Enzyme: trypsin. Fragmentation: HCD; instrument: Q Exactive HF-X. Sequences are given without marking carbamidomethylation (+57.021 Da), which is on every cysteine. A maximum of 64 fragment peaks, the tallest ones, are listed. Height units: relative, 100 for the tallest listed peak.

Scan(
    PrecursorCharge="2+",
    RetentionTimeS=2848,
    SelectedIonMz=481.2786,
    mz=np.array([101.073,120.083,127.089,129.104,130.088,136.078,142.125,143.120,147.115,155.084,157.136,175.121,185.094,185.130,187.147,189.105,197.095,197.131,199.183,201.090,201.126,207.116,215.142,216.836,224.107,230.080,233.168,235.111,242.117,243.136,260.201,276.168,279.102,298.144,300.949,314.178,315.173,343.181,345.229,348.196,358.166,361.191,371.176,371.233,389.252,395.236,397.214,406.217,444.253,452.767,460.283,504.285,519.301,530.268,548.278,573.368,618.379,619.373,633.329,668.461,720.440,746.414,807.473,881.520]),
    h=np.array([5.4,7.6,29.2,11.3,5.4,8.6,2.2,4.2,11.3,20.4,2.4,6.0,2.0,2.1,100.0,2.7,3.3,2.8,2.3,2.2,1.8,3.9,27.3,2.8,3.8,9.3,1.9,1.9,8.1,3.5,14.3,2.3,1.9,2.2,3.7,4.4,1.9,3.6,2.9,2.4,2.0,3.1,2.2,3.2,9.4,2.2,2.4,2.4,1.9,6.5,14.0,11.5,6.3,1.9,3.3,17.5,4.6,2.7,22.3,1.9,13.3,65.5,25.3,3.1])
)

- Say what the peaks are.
  147.115 y1 +K
260.201 y2 +I
460.283 y4 +AE
573.368 y5 +I
720.440 y6 +F
807.473 y7 +S
452.767 y8^2 +P
155.084 b2 +GP
242.117 b3 +S
129.104 y1-H2O
130.088 y1-NH3
371.233 y3-H2O
395.236 y7-H2O^2
444.253 y8-NH3^2
224.107 b3-H2O
371.176 b4-H2O
127.089 a2
314.178 internal IAE
348.196 internal SFI
120.083 imm(F)

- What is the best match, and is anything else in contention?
  GPSFIAEIK
Conf.: very high, 99%

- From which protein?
  Ribosomal RNA small subunit methyltransferase E (MX635_05705, A0AAW8RE14, Carnobacterium divergens), residues 47 to 55 (other genes whose proteins hold it: 1).

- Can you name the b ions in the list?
  b2 and b3.

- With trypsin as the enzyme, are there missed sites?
  No missed cleavages.